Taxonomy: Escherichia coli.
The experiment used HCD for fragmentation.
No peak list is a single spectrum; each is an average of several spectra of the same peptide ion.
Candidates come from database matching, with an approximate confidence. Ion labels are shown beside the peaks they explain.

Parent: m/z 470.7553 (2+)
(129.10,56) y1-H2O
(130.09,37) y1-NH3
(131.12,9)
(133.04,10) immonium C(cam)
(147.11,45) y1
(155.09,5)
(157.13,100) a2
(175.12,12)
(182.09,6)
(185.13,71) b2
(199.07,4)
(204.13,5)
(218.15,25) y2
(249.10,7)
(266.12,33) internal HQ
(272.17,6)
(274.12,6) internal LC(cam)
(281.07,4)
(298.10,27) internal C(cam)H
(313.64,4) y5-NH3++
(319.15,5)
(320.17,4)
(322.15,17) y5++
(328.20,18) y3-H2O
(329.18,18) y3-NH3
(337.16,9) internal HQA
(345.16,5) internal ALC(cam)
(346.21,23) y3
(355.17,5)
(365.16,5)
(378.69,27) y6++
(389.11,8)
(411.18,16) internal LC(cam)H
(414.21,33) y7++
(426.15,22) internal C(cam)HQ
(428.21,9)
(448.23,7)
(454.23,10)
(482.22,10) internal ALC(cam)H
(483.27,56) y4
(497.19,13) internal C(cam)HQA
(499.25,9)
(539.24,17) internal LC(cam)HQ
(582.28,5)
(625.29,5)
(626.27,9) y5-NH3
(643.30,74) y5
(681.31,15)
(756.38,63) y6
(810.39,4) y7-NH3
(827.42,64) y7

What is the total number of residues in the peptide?
It contains 8 residues.

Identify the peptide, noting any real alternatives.
1. IALC(cam)HQAK	very high, 99%

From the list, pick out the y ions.
y1, y2, y3, y4, y5, y6 and y7.

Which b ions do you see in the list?
b2.

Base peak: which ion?
The ion a2 gives the peak at m/z 157.13; it corresponds to the first 2 residues (IA), charge 1+, minus CO.